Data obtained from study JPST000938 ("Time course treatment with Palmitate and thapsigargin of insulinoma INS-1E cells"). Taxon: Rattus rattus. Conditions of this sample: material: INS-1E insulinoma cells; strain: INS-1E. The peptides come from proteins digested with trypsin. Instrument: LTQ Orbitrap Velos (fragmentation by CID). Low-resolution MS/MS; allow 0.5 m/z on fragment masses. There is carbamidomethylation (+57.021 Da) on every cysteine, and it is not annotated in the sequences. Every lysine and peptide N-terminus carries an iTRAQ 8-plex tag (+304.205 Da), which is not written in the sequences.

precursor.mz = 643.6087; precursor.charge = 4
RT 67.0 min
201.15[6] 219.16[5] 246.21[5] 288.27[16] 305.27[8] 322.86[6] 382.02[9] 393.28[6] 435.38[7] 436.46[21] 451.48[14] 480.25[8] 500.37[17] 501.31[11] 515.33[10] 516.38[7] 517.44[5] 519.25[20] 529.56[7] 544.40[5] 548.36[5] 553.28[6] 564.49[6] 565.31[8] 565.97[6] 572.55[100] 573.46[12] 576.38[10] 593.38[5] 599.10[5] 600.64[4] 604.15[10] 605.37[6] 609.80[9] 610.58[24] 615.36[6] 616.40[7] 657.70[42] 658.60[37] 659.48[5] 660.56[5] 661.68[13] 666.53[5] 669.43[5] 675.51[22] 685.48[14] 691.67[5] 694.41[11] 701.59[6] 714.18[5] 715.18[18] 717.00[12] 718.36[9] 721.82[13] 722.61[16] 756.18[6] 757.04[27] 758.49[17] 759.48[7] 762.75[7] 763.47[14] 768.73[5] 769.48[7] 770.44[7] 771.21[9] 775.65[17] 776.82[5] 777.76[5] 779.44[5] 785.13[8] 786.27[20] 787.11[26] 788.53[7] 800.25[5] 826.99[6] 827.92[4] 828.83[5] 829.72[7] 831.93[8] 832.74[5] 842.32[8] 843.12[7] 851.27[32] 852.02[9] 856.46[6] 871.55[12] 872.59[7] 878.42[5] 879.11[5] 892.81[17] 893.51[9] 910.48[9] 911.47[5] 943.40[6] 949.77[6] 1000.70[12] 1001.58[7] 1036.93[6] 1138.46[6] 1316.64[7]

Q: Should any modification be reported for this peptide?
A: Modifications to report: none.

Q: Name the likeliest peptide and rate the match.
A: PLENLEEEGLPKNPDLR - 0.99

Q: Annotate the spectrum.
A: [(288.27, "y2"), (500.37, "y4"), (572.55, "y7++"), (657.70, "y9++"), (721.82, "y10++"), (851.27, "y12++"), (515.33, "b2"), (758.49, "b4"), (871.55, "b5"), (436.46, "b5++"), (1000.70, "b6"), (715.18, "b10++"), (763.47, "b11++"), (616.40, "a3"), (759.48, "b4 isotope"), (872.59, "b5 isotope"), (1001.58, "b6 isotope")]

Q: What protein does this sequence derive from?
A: 26S proteasome non-ATPase regulatory subunit 6 (Psmd6, Q6PCT9, Rattus norvegicus), residues 2 to 18.

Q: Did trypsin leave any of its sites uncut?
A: Yes; the enzyme missed 1, after K12.